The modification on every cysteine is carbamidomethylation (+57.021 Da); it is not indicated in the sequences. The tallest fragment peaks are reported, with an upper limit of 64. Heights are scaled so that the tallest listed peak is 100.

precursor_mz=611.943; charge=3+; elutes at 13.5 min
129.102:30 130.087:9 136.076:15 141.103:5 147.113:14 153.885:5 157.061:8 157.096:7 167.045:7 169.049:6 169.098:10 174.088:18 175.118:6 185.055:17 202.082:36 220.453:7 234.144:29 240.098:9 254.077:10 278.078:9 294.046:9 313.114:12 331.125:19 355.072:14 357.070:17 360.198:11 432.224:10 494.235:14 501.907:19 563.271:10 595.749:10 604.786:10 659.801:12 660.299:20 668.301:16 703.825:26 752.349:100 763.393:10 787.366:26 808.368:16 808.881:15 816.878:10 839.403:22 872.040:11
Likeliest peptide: NSEPAQEEETRAEESK
Estimated probability: 90%
PTMs: none; Elemental formula: C72H116N22O34; Calculated mass: 1832.8024 Da; Cleavages seen: 7 of 15; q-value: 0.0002
Ion assignments:
ion	m/z
y1-H2O	129.102
y1-NH3	130.087
PA-CO internal	141.103
y1	147.113
PA internal	169.098
a2	174.088
b2-NH3	185.055
b2	202.082
y2	234.144
b3-H2O	313.114
b3	331.125
y5	563.271
y11-NH3++	659.801
y11++	668.301
y12++	703.825
y13++	752.349
y14-NH3++	808.368
y14++	816.878

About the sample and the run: enzyme=trypsin. Dissociation method: HCD.